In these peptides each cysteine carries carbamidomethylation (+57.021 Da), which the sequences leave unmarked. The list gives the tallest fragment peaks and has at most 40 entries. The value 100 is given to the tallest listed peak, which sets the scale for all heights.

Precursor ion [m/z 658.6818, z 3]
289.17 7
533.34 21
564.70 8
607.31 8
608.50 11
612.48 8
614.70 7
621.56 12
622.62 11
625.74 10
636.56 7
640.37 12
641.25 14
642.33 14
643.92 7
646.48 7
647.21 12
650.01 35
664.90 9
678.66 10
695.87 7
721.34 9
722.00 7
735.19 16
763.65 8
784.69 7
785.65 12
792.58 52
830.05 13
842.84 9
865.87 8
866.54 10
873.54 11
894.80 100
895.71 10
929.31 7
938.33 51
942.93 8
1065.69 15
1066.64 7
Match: no confident match
Measured neutral mass: 1973.024 Da

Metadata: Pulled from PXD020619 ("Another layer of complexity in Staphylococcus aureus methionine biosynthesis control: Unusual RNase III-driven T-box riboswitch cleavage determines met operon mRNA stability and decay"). Organism: Staphylococcus aureus subsp. aureus str. Newman. Cleavage enzyme: trypsin. Which fragmentation method? CID. Low-resolution MS/MS; allow 0.5 m/z on fragment masses.